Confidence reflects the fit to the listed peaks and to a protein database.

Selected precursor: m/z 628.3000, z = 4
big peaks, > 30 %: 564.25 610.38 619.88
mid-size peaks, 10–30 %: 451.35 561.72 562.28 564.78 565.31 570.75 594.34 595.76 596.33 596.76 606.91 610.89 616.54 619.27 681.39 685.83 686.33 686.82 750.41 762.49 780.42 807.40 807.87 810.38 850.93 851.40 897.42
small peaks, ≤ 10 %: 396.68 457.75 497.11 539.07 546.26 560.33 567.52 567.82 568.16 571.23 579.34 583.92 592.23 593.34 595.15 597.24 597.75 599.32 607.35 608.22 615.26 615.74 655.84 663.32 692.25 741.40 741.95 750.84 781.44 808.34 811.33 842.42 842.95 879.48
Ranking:
1. (tmtpro)-SSDSESNENEPHLPHGVSQR: 0.90
Chemical formula: C96[13C]7H161N31[15N]2O40 | Cleavages seen: 9 of 19 | Protein match: Zinc phosphodiesterase ELAC protein 2 (ELAC2, Q9BQ52) | Protein positions: 212-231 | Protein's organism: Homo sapiens
Peak identities: 546.26 is y5, 780.42 is y7, 564.25 is y10^2, 685.83 is y12^2, 750.41 is y13^2, 807.40 is y14^2, 850.93 is y15^2, 594.34 is b3, 681.39 is b4, 810.38 is b5, 897.42 is b6, 692.25 is b10^2, 619.88 is y11-H2O^2, 663.32 is b4-H2O, 879.48 is b6-H2O, 451.35 is a2, 595.15 is b3+i, 781.44 is y7+i, 811.33 is b5+i

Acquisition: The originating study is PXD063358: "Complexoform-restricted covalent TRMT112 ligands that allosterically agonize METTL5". The sample material stems from Homo sapiens. Chemical proteomic (activity-based protein profiling) study of bicyclopyrrolidine acrylamide stereoprobes to find proteins they engage stereoselectively in human cancer cells, leading to a TRMT112 ligand that acts only in the METTL5 complex. These runs are fractions of one TMT multiplex from protein-directed ABPP in Ramos cells pretreated with non-alkyne competitors or DMSO and then with stereomatched alkyne probes. Peptides were generated by digestion with trypsin. The method of fragmentation was CID. MS2 resolution: low (0.5 m/z tolerance).